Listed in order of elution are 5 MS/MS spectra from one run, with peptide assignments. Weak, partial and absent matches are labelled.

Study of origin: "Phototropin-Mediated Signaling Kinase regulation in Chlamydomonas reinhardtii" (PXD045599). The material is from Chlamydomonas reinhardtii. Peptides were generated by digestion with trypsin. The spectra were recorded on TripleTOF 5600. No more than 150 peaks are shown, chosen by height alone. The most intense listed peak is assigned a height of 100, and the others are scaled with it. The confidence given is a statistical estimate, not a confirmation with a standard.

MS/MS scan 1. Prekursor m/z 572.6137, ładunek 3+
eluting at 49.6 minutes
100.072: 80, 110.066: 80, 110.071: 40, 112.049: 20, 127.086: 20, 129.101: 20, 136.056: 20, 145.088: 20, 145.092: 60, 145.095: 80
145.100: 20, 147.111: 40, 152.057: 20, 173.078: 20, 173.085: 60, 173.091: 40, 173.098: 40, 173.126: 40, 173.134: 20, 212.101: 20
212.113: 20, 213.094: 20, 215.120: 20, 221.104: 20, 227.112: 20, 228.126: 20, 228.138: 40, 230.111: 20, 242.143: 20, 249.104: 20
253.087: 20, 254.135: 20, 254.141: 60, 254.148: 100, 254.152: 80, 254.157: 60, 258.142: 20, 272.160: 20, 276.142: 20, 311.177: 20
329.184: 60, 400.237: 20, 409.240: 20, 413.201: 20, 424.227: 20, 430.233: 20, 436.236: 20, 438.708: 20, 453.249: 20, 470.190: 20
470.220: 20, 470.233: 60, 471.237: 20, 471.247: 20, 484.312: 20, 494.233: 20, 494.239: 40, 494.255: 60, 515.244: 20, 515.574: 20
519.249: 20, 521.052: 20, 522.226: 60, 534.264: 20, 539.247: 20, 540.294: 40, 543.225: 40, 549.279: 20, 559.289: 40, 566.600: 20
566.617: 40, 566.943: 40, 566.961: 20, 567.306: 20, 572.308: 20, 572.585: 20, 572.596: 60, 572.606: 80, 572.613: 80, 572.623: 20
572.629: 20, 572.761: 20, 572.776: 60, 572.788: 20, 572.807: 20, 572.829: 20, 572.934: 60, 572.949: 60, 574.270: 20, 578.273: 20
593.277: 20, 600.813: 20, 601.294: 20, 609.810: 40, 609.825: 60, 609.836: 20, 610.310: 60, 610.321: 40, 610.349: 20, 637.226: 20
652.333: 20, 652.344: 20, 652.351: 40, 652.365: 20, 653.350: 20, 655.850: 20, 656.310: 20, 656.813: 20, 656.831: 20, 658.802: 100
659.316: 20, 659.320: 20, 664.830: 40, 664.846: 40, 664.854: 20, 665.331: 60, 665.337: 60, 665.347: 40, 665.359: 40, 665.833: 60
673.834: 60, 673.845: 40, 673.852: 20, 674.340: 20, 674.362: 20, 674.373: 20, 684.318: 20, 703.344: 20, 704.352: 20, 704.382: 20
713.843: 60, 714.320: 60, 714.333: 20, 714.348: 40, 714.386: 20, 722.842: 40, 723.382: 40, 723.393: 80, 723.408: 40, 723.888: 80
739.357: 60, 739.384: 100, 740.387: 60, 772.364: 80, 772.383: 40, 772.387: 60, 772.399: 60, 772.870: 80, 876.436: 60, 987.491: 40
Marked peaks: 147.111 (y1); 470.233 (y4); 637.226 (y5); 658.802 (y11++); 772.364 (y13++); 515.244 (y13+++); 173.091 (b2); 272.160 (b3); 540.294 (b10++); 129.101 (y1-H2O); 258.142 (y2-H2O); 652.344 (y6-H3PO4); 876.436 (y8-H3PO4); 543.225 (y9-NH3++); 559.289 (y10-H3PO4++); 609.810 (y11-H3PO4++); 673.845 (y12-H3PO4++); 714.320 (y12-NH3++); 723.382 (y13-H3PO4++); 254.148 (b3-H2O); 145.095 (a2); 566.600 (prec-H2O+++); 572.606 (prec+++); 110.071 (immonium H); 471.237 (y4 isotope); 515.574 (y13+++ isotope); 610.310 (y11-H3PO4++ isotope)
Peptide matches:
1. ATVQTLQHSLS(+79.97)GHEK: 80%
2. ATVQTLQHS(+79.97)LSGHEK: 20%

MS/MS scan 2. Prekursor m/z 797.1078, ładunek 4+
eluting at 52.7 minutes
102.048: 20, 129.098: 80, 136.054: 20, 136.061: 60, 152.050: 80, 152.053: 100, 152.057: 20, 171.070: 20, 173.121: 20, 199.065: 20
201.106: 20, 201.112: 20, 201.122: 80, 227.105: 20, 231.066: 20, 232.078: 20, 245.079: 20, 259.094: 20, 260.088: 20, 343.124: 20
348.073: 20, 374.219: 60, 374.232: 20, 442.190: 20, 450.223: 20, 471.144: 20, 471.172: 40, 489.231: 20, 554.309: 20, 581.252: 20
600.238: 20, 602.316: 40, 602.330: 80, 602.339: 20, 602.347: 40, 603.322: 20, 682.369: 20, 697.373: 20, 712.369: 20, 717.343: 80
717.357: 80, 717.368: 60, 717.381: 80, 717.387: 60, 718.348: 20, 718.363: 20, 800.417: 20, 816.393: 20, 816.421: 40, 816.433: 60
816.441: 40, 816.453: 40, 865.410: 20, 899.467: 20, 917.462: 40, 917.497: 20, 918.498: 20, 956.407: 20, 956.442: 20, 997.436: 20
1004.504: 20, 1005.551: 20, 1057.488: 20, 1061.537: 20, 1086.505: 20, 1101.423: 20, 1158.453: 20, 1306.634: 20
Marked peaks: none made
Peptide matches: not identified

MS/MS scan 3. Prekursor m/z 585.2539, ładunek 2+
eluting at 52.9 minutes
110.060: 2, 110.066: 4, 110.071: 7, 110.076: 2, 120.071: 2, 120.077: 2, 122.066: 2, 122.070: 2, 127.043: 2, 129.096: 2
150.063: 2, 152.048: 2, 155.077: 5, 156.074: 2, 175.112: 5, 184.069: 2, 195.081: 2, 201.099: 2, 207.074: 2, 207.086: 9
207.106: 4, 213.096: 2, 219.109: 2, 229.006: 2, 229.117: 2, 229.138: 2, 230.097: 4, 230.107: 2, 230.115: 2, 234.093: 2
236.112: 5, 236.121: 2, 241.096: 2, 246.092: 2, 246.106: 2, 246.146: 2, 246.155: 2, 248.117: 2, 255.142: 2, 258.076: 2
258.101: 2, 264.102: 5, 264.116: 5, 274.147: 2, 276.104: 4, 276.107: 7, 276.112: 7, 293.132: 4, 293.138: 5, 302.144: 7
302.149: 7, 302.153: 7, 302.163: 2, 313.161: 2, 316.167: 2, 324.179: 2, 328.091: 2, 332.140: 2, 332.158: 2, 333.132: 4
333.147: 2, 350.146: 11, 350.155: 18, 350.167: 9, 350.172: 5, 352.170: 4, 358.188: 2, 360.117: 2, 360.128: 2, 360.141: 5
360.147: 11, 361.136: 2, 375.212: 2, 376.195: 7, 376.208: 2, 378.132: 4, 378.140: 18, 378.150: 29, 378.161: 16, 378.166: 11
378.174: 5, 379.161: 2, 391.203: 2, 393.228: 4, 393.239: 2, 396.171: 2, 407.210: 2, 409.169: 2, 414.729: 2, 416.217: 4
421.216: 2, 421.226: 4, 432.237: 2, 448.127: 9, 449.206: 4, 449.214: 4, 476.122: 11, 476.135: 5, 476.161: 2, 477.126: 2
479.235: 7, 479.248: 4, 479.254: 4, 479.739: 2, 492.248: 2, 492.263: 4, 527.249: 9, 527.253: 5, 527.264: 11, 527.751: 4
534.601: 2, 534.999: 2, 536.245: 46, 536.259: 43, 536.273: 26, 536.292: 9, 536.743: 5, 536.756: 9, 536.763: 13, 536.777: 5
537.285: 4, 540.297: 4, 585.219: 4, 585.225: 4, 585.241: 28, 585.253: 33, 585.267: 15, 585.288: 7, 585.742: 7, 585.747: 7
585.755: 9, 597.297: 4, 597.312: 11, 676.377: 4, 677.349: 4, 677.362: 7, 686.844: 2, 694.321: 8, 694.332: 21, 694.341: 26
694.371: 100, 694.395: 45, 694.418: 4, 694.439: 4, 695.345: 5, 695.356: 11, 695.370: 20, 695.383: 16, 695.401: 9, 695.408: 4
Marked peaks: 246.155 (y2); 393.228 (y3); 540.297 (y4); 597.312 (y5); 694.371 (y6); 416.217 (y7++); 476.135 (b5); 376.195 (y3-NH3); 677.349 (y6-NH3); 479.235 (y9-H3PO4++); 184.069 (b3-H3PO4); 241.096 (b4-H3PO4); 378.150 (b5-H3PO4); 449.206 (b10-H3PO4++); 536.259 (prec-H3PO4++); 585.253 (prec++); 302.153 (internal-PGF); 352.170 (internal-GFF); 110.071 (immonium H); 479.739 (y9-H3PO4++ isotope)
Peptide matches:
1. GGS(+79.97)GHPGFFAR: 99%

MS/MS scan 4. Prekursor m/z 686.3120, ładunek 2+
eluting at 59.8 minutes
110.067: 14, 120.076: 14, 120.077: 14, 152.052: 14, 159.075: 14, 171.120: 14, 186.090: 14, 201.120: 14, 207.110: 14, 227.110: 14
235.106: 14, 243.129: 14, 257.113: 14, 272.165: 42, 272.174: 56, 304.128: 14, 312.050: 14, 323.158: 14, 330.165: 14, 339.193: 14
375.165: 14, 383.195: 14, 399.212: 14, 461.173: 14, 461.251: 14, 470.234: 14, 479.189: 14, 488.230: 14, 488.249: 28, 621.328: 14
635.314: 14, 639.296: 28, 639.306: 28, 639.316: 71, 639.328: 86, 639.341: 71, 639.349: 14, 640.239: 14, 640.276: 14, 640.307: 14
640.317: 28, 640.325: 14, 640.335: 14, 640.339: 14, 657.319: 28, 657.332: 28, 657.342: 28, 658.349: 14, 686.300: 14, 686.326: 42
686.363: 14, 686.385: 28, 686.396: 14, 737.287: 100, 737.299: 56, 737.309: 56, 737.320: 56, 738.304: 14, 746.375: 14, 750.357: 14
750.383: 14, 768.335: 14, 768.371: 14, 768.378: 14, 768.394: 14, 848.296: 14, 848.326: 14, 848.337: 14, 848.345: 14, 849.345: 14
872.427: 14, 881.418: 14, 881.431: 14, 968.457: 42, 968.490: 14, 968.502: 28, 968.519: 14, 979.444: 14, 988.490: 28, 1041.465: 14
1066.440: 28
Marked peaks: 272.174 (y2); 640.239 (y5); 737.299 (y6); 1066.440 (y9); 159.075 (b2); 635.314 (b6); 639.316 (y6-H3PO4); 768.371 (y7-H3PO4); 848.326 (y7-H2O); 881.431 (y8-H3PO4); 968.490 (y9-H3PO4); 375.165 (b4-H2O); 488.249 (b5-H2O); 686.300 (prec++); 330.165 (internal-SLE); 738.304 (y6 isotope)
Peptide matches:
1. ASFSLEPSNS(+79.97)PR: 85%
2. ASFSLEPS(+79.97)NSPR: 5%

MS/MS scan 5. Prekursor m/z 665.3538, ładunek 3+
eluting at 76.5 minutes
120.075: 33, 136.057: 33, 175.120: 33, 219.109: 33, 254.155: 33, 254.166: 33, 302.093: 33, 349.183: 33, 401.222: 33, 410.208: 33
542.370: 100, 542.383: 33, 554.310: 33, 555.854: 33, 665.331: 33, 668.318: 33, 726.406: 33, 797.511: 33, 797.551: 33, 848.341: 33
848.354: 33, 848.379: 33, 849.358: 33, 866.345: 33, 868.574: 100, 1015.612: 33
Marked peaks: 542.370 (y5); 797.511 (y8); 868.574 (y9); 1015.612 (y10); 254.166 (b2); 866.345 (b8); 410.208 (b4-H3PO4); 848.341 (b8-H2O); 668.318 (b13-H2O++)
Peptide matches:
1. RPS(+79.97)SAADTIFAGVVPGLKK: 40%
2. RPSS(+79.97)AADTIFAGVVPGLKK: 40%
3. RPSSAADT(+79.97)IFAGVVPGLKK: 5%